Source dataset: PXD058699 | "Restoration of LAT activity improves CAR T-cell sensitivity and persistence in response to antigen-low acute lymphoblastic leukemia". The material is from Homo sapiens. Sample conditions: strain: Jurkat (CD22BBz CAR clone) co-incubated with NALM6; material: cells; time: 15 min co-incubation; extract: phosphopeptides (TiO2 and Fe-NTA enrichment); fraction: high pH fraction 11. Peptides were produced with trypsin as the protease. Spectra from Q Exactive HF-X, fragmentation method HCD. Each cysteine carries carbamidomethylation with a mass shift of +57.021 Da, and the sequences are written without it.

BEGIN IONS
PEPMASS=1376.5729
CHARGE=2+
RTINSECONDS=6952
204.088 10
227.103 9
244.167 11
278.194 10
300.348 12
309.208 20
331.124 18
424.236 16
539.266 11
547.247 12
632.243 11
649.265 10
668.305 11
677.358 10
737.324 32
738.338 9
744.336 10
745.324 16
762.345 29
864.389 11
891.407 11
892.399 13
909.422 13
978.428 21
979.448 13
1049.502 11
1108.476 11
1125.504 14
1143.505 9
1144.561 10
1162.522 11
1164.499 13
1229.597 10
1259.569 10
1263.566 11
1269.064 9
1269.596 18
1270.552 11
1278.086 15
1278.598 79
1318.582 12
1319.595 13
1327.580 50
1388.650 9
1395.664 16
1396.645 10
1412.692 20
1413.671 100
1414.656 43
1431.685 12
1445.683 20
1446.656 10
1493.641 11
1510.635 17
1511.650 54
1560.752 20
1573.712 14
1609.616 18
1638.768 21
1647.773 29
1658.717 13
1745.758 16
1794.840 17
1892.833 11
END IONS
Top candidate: SQDFGNLFSFPSYS[+79.9663]QK[+4.0251]S[+79.9663]EDDSAK[+4.0251] (90%) or SQDFGNLFSFPS[+79.9663]YSQK[+4.0251]S[+79.9663]EDDSAK[+4.0251] (5%)
Modified residues: phosphorylation on S14, a SILAC label on K16, phosphorylation on S17 and a SILAC label on K23
Elemental formula: C113H156[2H]8N28O48P2
Theoretical neutral mass: 2751.1230 Da
Mass error: +3.0 ppm
Bond coverage: 10 of 22
Peak annotations for the leading candidate: 1511.65 = y_13-H3PO4; 1327.58 = b_12; 737.32 = y_7-H3PO4; 762.35 = b_7; 978.43 = b_9-H2O; 309.21 = y_3; 331.12 = b_3; 1609.62 = y_13; 745.32 = b_7-NH3; 424.24 = y_4; 1745.76 = y_15-H3PO4; 1125.50 = b_10-H2O; 1658.72 = y_14-H3PO4; 1164.50 = y_10-H3PO4; 892.40 = b_8-NH3; 909.42 = b_8; 632.24 = b_6-NH3; 891.41 = b_8-H2O; 1892.83 = y_16-H3PO4; 1162.52 = y_20-H3PO4^2; 539.27 = y_5; 668.31 = y_6; 649.27 = b_6; 744.34 = b_7-H2O; 1143.51 = b_10